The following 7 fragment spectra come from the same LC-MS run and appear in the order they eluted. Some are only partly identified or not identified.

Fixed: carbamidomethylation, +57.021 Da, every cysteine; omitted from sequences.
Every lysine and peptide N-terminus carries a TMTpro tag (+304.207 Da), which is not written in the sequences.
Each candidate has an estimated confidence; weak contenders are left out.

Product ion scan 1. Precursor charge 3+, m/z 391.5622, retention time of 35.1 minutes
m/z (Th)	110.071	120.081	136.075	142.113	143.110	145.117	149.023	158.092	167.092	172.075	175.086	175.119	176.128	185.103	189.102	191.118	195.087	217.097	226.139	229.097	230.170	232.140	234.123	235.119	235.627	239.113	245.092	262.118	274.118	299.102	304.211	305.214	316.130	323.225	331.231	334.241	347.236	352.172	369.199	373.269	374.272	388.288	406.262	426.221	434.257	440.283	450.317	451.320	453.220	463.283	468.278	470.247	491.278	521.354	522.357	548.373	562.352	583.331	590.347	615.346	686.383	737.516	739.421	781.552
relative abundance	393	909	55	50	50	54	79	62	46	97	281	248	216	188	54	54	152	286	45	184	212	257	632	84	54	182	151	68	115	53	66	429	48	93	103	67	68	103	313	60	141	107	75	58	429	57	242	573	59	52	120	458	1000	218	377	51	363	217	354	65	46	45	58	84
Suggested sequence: Q[Deamidated]GVLTHGR
Match confidence: confident
Modifications: deamidation on Q1
Calculated mass: 1171.6634 Da
Share of listed intensity explained: 43%
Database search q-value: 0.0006
Fragment assignments:
mz,ion
175.119,y1+
232.140,y2+
369.199,y3+
185.103,y3++
470.247,y4+
235.627,y4++
583.331,y5+
739.421,y7+
434.257,b1+
491.278,b2+
590.347,b3+
158.092,y1-NH3+
352.172,y3-NH3+
453.220,y4-NH3+
406.262,a1+
463.283,a2+
562.352,a3+
110.071,H immonium
305.214,tag ion

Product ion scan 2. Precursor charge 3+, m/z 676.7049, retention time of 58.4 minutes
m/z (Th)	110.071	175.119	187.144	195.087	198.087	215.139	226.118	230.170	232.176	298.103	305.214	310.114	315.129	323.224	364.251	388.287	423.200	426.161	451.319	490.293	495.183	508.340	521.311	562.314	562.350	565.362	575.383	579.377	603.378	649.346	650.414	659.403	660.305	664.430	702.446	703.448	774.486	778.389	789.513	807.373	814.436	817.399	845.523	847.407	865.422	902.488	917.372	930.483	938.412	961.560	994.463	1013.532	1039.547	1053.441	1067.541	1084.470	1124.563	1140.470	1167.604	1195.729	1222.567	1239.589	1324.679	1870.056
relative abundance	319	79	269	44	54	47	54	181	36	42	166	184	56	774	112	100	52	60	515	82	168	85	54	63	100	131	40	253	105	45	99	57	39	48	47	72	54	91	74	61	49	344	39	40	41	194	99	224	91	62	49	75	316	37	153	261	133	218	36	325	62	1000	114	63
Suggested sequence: QDAQ[Ammonia-loss]SLHGDIPQK
Match confidence: unlikely
Other contenders: Q[Ammonia-loss]DAQSLHGDIPQK (unlikely)
Positional isomers that this scan does not fully resolve.
Fragment assignments under the best match:
mz,ion
451.319,y1+
579.377,y2+
789.513,y4+
961.560,y6+
817.399,b5+
930.483,b6+
1067.541,b7+
1124.563,b8+
1239.589,b9+
562.350,y2-NH3+
659.403,y3-NH3+
1222.567,b9-NH3+
902.488,a6+
1039.547,a7+
298.103,internal DAQ[Ammonia-loss]
310.114,internal HGD
423.200,internal LHGD
110.071,H immonium
305.214,tag ion

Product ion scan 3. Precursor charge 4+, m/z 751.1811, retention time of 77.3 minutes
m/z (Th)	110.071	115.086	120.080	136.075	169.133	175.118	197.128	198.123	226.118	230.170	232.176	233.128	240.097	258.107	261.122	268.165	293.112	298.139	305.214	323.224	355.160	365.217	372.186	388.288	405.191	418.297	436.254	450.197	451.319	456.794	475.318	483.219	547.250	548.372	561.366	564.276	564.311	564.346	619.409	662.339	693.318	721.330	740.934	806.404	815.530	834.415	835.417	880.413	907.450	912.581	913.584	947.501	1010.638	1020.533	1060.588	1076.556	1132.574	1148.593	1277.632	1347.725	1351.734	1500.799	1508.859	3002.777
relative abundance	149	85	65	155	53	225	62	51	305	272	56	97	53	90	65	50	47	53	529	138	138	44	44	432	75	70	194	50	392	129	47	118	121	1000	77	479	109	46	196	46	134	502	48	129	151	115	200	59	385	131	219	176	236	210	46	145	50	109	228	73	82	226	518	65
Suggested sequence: ADDDIIQKPAETSPPPVAPK
Match confidence: probable
Modifications: only the fixed ones
Calculated mass: 3000.6953 Da
Share of listed intensity explained: 33%
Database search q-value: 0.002
Fragment assignments:
mz,ion
451.319,y1+
548.372,y2+
619.409,y3+
815.530,y5+
912.581,y6+
456.794,y6++
721.330,b4+
834.415,b5+
947.501,b6+
268.165,internal PVA
298.139,internal PAE
365.217,internal PPVA
305.214,tag ion

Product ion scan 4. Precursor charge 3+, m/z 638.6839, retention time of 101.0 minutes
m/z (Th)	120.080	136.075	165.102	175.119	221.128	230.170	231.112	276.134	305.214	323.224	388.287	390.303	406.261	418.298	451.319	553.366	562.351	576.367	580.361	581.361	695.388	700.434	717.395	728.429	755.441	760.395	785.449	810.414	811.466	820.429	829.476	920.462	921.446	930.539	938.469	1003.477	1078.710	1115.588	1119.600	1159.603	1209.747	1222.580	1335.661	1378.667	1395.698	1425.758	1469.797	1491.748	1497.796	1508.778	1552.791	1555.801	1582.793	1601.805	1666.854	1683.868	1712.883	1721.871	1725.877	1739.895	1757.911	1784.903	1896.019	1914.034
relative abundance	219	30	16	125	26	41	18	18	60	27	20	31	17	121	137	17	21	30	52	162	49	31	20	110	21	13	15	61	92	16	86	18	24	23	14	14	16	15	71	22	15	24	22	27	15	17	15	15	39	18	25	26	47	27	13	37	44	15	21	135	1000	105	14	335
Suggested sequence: no peptide assigned

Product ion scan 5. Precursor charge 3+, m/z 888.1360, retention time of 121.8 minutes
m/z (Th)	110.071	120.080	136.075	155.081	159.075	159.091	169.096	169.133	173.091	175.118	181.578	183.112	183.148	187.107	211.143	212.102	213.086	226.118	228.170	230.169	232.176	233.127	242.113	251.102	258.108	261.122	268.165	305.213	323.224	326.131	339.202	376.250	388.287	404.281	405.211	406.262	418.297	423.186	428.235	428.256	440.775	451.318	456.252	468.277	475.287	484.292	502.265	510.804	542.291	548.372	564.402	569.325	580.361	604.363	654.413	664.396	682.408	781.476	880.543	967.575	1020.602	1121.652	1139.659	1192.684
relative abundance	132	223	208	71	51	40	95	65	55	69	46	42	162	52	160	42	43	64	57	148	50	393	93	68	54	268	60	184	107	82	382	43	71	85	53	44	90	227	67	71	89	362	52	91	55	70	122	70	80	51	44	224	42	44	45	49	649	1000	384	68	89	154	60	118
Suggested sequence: YTIVVSATASDAAPLQYLAPYSG
Match confidence: probable
Modifications: only the fixed ones
Calculated mass: 2661.3862 Da
Share of listed intensity explained: 67%
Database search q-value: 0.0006
Fragment assignments:
mz,ion
326.131,y3+
423.186,y4+
468.277,b1+
569.325,b2+
682.408,b3+
781.476,b4+
880.543,b5+
967.575,b6+
1139.659,b8+
664.396,b3-H2O+
1020.602,b7-H2O+
1121.652,b8-H2O+
1192.684,b9-H2O+
654.413,a3+
155.081,internal AT-H2O
159.075,internal SA
169.096,internal AP
173.091,internal AT
183.148,internal PL-CO
187.107,internal VS
211.143,internal PL
233.127,internal PY-CO
251.102,internal YS
258.108,internal DAA
261.122,internal PY
339.202,internal PLQ
405.211,internal LQY
502.265,internal PLQY
136.075,Y immonium
305.213,tag ion

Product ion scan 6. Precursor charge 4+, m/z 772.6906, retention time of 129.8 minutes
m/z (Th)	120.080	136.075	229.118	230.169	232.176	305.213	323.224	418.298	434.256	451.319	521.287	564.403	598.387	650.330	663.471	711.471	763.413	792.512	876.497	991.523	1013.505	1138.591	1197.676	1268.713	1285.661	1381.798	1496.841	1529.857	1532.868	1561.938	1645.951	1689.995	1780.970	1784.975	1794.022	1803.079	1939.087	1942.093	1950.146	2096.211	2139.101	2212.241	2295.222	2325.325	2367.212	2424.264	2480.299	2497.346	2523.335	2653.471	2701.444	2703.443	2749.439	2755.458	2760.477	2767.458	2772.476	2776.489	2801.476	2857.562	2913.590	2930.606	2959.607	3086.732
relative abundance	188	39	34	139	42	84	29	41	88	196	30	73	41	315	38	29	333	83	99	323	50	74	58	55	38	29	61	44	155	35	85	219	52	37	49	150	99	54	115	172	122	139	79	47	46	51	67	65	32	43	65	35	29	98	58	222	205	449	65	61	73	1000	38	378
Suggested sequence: ESEIIDFFLGASLKDEVLK with a sodium ion in place of a proton (+21.982 Da); the site is not settled
Match confidence: probable
Fragment assignments:
mz,ion
451.319,y1+
564.403,y2+
663.471,y3+
792.512,y4+
1561.938,y8+
1689.995,y10+
1803.079,y11+
1950.146,y12+
2212.241,y14+
2325.325,y15+
434.256,b1+
521.287,b2+
650.330,b3+
763.413,b4+
876.497,b5+
991.523,b6+
1138.591,b7+
1285.661,b8+
120.080,F immonium
305.213,tag ion

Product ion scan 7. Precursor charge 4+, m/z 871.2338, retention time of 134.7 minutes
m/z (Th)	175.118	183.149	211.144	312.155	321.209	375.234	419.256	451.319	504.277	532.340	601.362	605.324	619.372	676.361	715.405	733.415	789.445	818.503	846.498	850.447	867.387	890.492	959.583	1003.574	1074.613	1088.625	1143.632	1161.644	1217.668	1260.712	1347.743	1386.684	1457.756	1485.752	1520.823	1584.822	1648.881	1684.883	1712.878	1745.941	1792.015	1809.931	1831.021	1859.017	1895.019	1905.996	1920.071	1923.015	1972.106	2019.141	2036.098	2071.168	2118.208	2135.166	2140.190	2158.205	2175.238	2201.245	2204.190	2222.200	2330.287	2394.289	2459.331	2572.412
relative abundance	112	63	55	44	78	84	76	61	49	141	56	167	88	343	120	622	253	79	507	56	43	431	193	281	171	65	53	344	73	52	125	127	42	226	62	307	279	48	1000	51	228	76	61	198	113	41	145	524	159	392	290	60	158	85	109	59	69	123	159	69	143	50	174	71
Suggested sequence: GGISNILEEM[Oxidation]VVQPLLVSVSALTLATETVR plus a sodium ion in place of a proton (+21.982 Da), site not determined
Match confidence: probable
Fragment assignments:
mz,ion
175.118,y1+
375.234,y3+
504.277,y4+
605.324,y5+
676.361,y6+
789.445,y7+
890.492,y8+
1003.574,y9+
1074.613,y10+
1161.644,y11+
1260.712,y12+
1347.743,y13+
2394.289,y22+
419.256,b2+
532.340,b3+
619.372,b4+
733.415,b5+
846.498,b6+
959.583,b7+
1088.625,b8+
1386.684,b10+
1485.752,b11+
1584.822,b12+
1712.878,b13+
1809.931,b14+
1923.015,b15+
2036.098,b16+
2135.166,b17+
2222.200,b18+
1143.632,y11-H2O+
2330.287,y22-CH4SO+
2459.331,y23-CH4SO+
2572.412,y24-CH4SO+
601.362,b4-H2O+
715.405,b5-H2O+
1520.823,b12-CH4SO+
1648.881,b13-CH4SO+
1745.941,b14-CH4SO+
1859.017,b15-CH4SO+
1905.996,b15-NH3+
1972.106,b16-CH4SO+
2071.168,b17-CH4SO+
2158.205,b18-CH4SO+
2204.190,b18-H2O+
818.503,a6+
1457.756,a11+
1684.883,a13+
1895.019,a15+
183.149,internal PL-CO
211.144,internal PL

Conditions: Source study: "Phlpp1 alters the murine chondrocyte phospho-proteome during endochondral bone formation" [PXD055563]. Species of origin: Mus musculus. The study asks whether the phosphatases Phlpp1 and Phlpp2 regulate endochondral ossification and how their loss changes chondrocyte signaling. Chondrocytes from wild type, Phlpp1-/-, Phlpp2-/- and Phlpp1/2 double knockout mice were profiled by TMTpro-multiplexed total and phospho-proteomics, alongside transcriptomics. Sample details: material: chondrocytes; extract: total protein (unenriched); fraction: 11. Protease for the digest: trypsin. The spectra were recorded on Orbitrap Fusion Lumos.